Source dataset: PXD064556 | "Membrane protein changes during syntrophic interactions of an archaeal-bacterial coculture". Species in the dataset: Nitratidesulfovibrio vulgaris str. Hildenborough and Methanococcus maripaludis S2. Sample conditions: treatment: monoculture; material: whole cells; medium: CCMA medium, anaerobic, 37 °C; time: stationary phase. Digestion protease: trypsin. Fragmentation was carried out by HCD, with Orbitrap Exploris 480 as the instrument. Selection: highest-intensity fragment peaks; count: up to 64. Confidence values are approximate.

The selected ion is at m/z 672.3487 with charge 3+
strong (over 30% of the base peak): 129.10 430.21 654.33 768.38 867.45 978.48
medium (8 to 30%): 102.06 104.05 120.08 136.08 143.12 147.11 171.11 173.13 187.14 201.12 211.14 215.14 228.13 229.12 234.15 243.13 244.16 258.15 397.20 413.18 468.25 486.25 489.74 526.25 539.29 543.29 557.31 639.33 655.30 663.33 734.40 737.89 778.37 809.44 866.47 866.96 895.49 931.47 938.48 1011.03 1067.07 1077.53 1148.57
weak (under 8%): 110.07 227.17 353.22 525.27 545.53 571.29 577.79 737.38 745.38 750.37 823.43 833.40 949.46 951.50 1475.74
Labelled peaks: y1 at 147.11, y2 at 234.15, y3 at 397.20, y4 at 526.25, y5 at 639.33, y6 at 768.38, y7 at 867.45, y8 at 938.48, b2 at 201.12, b6 at 734.40, b8 at 978.48, b8(2+) at 489.74, b9 at 1077.53, b10 at 1148.57, b13(2+) at 745.38, y1-H2O at 129.10, y6-H2O at 750.37, a2 at 173.13, Imm-E at 102.06, Imm-Y at 136.08
Rank 1: SLYKELEDVAVELEYSK
Match probability: 0.99
Modified residues: none | Molecular formula: C91H143N19O32 | Monoisotopic mass: 2014.0147 Da | Bonds covered: 11 of 16 | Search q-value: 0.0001 | From protein: Chromosome partition protein Smc (smc1, Q6LXF4) | Position in protein: 468-484 | Species: Methanococcus maripaludis